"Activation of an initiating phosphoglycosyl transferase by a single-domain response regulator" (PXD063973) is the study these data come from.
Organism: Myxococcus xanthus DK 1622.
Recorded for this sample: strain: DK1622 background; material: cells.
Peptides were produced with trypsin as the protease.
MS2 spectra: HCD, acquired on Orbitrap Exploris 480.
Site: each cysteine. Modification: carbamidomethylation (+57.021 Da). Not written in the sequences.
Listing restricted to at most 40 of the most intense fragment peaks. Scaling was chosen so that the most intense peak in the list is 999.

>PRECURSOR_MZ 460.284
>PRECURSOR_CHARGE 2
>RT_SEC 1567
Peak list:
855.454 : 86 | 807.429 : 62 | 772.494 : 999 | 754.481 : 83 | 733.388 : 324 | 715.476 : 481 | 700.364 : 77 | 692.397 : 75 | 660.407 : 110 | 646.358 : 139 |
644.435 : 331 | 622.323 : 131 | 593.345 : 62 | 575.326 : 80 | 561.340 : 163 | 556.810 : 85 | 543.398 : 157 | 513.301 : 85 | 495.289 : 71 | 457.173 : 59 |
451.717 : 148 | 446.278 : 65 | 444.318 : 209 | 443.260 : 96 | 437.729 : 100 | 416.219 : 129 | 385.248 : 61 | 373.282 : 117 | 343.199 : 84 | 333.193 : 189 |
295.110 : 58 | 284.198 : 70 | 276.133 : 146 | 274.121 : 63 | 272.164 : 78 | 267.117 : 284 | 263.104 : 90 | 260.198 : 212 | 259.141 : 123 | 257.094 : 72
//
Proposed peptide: FGATVALLK (almost certain)
PTMs: none
Calculated monoisotopic mass: 918.5539 Da
Intensity explained: 46%
Backbone bonds with an ion: 6 of 8
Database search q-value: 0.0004
Protein match: Uncharacterized protein (MXAN_2699, Q1D8V7)
Protein positions: 96-104
Organism: Myxococcus xanthus
Observed mass: 918.553 Da
Peak labels: [(260.198, "y2"), (276.133, "b3"), (284.198, "int. VAL"), (343.199, "int. ATVA"), (373.282, "y3"), (385.248, "int. TVAL"), (444.318, "y4"), (644.435, "y6"), (715.476, "y7"), (754.481, "y8-H2O"), (772.494, "y8")]